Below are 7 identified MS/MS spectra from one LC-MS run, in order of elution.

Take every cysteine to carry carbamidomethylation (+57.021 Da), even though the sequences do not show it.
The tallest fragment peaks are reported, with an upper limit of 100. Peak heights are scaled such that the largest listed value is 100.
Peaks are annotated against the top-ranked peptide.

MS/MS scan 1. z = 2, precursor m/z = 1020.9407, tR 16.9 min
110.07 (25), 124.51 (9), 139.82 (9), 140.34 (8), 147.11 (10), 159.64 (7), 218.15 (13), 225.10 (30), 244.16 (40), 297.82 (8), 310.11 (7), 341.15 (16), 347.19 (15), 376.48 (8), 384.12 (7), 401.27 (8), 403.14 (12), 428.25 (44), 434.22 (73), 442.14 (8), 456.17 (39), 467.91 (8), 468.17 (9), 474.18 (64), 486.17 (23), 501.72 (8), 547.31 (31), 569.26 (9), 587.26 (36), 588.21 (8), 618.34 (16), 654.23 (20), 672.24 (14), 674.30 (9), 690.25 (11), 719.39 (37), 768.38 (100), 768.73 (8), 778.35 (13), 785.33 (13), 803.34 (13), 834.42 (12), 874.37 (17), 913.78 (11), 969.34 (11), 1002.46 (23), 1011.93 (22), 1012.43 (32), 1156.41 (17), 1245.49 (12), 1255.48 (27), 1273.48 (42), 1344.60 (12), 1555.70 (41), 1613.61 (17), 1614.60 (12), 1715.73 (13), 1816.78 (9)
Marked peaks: 147.11 y1 +K, 244.16 y2 +P, 428.25 y4 +PS, 768.38 y7 +PNE, 1344.60 y12, 1555.70 y14 +PN, 778.35 y14^2, 1715.73 y15 +C, 1816.78 y16 +T, 225.10 b2 +HS, 486.17 b4 +TC, 1273.48 b11, 1613.61 b14 +PNE, 468.17 b4-H2O, 1156.41 b10-H2O, 1255.48 b11-H2O, 1245.49 a11, 1011.93 p-H2O^2, 1012.43 p-NH3^2, 341.15 int. PNE, 110.07 imm(H)
Best hit: HSTCPNCETSVPNEPSPK (0.90)
Mods: only the fixed ones; Observed mass: 2039.867 Da

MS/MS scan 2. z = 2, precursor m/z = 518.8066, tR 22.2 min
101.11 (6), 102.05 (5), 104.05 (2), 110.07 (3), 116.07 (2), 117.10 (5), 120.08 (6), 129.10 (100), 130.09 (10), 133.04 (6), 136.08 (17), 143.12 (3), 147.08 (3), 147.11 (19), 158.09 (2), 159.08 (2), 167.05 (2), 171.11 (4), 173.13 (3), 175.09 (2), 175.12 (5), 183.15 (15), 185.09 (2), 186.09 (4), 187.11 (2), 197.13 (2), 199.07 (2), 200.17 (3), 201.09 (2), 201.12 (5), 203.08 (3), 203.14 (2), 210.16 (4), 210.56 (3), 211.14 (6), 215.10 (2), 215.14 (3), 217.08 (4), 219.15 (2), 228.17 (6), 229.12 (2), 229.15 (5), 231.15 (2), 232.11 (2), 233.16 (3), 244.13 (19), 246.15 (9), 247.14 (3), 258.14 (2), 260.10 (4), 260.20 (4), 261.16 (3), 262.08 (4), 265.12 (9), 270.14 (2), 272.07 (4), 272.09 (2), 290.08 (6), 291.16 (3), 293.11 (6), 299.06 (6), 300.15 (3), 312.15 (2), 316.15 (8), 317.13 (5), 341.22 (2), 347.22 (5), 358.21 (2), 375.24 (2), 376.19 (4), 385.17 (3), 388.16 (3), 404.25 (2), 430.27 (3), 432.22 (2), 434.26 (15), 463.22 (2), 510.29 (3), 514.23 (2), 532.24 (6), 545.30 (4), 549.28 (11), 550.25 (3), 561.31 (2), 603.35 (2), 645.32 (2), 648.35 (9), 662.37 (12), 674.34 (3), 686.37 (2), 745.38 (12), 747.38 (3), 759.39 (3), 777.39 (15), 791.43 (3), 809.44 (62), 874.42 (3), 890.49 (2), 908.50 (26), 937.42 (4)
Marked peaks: 147.11 y1 +K, 260.20 y2 +I, 347.22 y3 +S, 434.26 y4 +S, 549.28 y5 +D, 662.37 y6 +I, 809.44 y7 +F, 908.50 y8 +V, 228.17 b2 +KV, 375.24 b3 +F, 603.35 b5 +ID, 890.49 b8 +SSI, 129.10 y1-H2O, 130.09 y1-NH3, 791.43 y7-H2O, 210.16 b2-H2O, 211.14 b2-NH3, 358.21 b3-NH3, 101.11 a1, 200.17 a2, 510.29 p-NH3^2, 316.15 int. IDS, 376.19 int. FID, 463.22 int. FIDS, 120.08 imm(F)
Best hit: KVFIDSSIK (0.99)
Mods: none; Observed mass: 1035.599 Da

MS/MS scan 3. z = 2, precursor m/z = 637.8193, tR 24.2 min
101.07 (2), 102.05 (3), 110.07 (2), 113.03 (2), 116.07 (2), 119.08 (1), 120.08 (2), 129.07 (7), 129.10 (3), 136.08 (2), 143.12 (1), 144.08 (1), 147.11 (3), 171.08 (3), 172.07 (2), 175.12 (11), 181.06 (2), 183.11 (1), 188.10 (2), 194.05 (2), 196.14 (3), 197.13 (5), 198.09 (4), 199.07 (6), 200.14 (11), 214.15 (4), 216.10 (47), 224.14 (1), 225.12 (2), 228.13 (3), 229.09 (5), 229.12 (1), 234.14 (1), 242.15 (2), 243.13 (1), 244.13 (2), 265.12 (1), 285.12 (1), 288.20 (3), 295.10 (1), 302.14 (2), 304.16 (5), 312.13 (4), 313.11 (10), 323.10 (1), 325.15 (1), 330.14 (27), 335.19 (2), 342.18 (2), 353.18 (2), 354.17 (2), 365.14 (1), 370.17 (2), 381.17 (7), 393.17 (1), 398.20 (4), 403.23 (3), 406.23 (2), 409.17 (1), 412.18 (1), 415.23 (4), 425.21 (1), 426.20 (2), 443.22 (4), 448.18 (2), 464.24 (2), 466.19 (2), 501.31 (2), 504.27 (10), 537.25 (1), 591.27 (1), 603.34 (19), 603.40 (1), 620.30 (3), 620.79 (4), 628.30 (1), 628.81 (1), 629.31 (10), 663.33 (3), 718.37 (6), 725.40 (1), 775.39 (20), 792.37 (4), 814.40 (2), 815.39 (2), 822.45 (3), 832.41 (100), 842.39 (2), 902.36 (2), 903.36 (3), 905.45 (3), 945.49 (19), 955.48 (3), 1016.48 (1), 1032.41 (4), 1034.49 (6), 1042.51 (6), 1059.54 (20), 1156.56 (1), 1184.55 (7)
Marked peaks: 175.12 y1 +R, 304.16 y2 +E, 403.23 y3 +V, 504.27 y4 +T, 603.34 y5 +V, 718.37 y6 +D, 775.39 y7 +G, 832.41 y8 +G, 945.49 y9 +L, 1059.54 y10 +N, 216.10 b2 +TN, 330.14 b3 +N, 443.22 b4 +L, 814.40 y8-H2O, 815.39 y8-NH3, 464.24 y9-H2O^2, 1042.51 y10-NH3, 1156.56 y11-NH3, 198.09 b2-H2O, 199.07 b2-NH3, 312.13 b3-H2O, 313.11 b3-NH3, 425.21 b4-H2O, 426.20 b4-NH3, 188.10 a2, 302.14 a3, 415.23 a4, 628.81 p-H2O^2, 200.14 int. NL-CO, 228.13 int. NL, 229.09 int. NN, 229.12 int. VE, 342.18 int. NNL, 102.05 imm(E)
Best hit: TNNLGGDVTVER (0.99)
Mods: none; Observed mass: 1273.624 Da

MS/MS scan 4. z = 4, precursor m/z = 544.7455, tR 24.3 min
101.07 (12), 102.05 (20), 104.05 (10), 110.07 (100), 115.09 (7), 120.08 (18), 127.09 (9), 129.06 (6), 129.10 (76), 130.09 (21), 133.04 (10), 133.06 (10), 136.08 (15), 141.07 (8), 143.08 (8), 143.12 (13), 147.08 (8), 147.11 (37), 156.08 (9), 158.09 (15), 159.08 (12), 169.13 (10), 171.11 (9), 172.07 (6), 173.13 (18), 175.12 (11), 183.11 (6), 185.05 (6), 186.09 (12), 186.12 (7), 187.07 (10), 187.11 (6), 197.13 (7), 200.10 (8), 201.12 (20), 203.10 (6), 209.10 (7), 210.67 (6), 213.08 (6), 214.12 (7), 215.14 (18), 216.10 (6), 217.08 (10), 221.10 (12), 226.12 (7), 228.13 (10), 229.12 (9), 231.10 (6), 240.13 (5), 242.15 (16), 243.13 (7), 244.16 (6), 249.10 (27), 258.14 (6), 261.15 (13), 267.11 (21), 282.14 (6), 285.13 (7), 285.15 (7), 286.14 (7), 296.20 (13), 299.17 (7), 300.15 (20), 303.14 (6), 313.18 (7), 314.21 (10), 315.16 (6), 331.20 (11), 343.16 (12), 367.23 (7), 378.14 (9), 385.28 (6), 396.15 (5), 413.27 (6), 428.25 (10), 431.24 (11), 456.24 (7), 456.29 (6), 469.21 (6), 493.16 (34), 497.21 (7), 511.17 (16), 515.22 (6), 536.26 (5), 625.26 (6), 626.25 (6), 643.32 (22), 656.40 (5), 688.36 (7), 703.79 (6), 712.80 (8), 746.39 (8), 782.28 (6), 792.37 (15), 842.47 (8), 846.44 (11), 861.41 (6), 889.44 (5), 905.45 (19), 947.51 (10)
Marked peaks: 147.11 y1 +K, 431.24 y3 +FH, 643.32 y5 +PD, 712.80 y12^2, 267.11 b2 +EH, 396.15 b3 +E, 511.17 b4 +D, 129.10 y1-H2O, 130.09 y1-NH3, 703.79 y12-H2O^2, 249.10 b2-H2O, 378.14 b3-H2O, 493.16 b4-H2O, 625.26 b11-H2O^2, 102.05 a1, 286.14 int. VDA, 497.21 int. PDFH, 110.07 imm(H), 120.08 imm(F)
Best hit: EHEDIKDDVDAHEPDFHK (0.90)
Mods: none; Observed mass: 2174.953 Da

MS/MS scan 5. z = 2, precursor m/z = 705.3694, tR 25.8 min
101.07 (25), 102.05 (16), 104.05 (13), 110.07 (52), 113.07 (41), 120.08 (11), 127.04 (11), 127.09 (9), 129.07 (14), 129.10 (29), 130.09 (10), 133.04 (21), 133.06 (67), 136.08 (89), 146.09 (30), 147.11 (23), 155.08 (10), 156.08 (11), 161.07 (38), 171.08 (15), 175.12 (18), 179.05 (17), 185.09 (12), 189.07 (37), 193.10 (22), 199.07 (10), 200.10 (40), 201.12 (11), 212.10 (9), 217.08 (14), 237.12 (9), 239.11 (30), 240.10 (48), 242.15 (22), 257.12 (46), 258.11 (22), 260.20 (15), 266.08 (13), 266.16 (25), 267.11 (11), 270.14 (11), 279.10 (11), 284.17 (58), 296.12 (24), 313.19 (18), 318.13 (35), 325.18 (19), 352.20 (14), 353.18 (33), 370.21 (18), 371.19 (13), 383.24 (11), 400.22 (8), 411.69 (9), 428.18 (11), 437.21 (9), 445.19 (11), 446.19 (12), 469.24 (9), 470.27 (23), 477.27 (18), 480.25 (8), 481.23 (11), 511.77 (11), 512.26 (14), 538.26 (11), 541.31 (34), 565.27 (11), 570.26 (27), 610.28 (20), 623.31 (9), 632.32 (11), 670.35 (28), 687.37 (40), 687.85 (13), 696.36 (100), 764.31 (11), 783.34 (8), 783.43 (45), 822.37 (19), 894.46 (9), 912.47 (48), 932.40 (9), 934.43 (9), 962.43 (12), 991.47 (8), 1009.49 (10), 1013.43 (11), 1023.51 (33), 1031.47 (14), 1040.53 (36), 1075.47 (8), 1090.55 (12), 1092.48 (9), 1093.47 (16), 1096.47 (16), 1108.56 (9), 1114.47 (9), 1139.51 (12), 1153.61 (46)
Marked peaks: 147.11 y1 +K, 284.17 y2 +H, 383.24 y3 +V, 470.27 y4 +S, 541.31 y5 +A, 670.35 y6 +E, 783.43 y7 +L, 912.47 y8 +E, 1040.53 y9 +Q, 1153.61 y10 +I, 257.12 b2 +QQ, 370.21 b3 +I, 632.32 b11^2, 129.10 y1-H2O, 130.09 y1-NH3, 266.16 y2-H2O, 894.46 y8-H2O, 1023.51 y9-NH3, 511.77 y9-H2O^2, 512.26 y9-NH3^2, 239.11 b2-H2O, 240.10 b2-NH3, 352.20 b3-H2O, 353.18 b3-NH3, 480.25 b4-H2O, 481.23 b4-NH3, 610.28 b5-NH3, 1009.49 b9-H2O, 1108.56 b10-H2O, 623.31 b11-H2O^2, 101.07 a1, 696.36 p-H2O^2, 242.15 int. QI, 258.11 int. QE, 371.19 int. IQE, 102.05 imm(E), 110.07 imm(H)
Best hit: QQIQELEASVHK (0.99)
Mods: none; Observed mass: 1408.724 Da

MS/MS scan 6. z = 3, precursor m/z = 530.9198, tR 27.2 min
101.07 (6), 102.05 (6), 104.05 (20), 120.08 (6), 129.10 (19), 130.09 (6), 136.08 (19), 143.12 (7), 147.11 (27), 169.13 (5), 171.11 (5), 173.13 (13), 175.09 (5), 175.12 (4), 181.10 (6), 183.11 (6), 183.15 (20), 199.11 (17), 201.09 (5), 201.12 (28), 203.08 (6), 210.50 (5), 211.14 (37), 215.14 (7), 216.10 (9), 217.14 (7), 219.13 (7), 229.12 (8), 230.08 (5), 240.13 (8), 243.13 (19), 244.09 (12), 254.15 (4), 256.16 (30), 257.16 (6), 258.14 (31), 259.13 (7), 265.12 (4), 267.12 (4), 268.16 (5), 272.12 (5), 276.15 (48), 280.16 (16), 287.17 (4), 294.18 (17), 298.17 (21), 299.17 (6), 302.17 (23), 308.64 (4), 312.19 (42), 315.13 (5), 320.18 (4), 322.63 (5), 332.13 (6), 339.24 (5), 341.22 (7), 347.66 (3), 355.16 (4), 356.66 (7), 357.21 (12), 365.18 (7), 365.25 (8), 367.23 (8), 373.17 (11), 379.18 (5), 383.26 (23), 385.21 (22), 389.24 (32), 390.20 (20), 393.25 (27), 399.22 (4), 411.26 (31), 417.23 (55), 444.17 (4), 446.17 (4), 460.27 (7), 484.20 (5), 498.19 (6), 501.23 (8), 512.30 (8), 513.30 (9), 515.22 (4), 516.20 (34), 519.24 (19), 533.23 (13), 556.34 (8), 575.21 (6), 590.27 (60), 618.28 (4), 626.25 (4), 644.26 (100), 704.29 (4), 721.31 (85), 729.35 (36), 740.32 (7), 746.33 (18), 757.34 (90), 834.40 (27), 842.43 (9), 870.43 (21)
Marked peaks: 147.11 y1 +K, 276.15 y2 +E, 390.20 y3 +N, 519.24 y4 +E, 590.27 y5 +A, 721.31 y6 +M, 834.40 y7 +L, 516.20 b4, 644.26 b5 +Q, 322.63 b5^2, 757.34 b6 +L, 379.18 b6^2, 870.43 b7 +L, 129.10 y1-H2O, 130.09 y1-NH3, 258.14 y2-H2O, 259.13 y2-NH3, 373.17 y3-NH3, 501.23 y4-H2O, 704.29 y6-NH3, 498.19 b4-H2O, 626.25 b5-H2O, 740.32 b6-NH3, 102.05 a1, 729.35 a6, 842.43 a7, 175.09 int. MA-CO, 201.09 int. AE, 203.08 int. MA, 216.10 int. DQ-CO, 244.09 int. DQ, 315.13 int. AEN, 332.13 int. MAE, 444.17 int. AENE, 446.17 int. MAEN, 515.22 int. RDDQ, 101.07 imm(Q), 104.05 imm(M)
Best hit: ERDDQLLMAENEK (0.99)
Mods: none; Observed mass: 1589.738 Da

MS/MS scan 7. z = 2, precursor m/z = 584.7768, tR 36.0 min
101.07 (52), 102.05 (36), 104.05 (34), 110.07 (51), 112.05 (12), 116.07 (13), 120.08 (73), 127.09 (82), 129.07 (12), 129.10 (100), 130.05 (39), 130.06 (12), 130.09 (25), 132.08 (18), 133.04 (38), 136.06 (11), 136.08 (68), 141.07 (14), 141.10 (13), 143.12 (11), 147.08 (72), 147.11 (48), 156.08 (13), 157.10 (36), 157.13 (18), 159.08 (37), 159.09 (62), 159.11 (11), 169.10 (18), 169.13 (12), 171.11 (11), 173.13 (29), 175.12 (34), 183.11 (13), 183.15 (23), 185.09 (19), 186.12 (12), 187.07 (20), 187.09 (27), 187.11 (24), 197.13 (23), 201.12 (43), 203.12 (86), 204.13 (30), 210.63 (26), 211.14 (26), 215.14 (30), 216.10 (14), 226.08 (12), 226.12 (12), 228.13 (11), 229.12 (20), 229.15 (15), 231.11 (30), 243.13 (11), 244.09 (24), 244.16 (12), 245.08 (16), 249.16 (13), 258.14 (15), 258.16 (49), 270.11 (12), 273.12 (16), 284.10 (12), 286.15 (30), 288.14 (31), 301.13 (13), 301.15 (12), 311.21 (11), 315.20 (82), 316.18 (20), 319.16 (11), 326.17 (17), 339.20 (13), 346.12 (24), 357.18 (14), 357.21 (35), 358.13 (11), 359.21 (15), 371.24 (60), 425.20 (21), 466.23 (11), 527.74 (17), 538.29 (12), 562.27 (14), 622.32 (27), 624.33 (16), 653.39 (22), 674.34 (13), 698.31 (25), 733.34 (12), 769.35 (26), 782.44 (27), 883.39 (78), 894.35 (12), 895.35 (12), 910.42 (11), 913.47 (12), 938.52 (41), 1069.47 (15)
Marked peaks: 147.11 y1 +K, 425.20 y3 +YD, 538.29 y4 +L, 698.31 y5 +C, 769.35 y6 +A, 883.39 y7 +N, 1069.47 y8 +W, 286.15 b2 +VW, 129.10 y1-H2O, 130.09 y1-NH3, 258.16 a2, 133.04 imm(C(cam)), 136.08 imm(Y), 159.09 imm(W)
Best hit: VWNACLYDK (0.99)
Mods: only the fixed ones; Observed mass: 1167.539 Da

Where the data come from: Species sampled: Actinia fragacea. Conditions of this sample: extract: SDT buffer protein extract, trypsin digest. Protein cleavage by trypsin. The spectra were recorded on Q Exactive HF.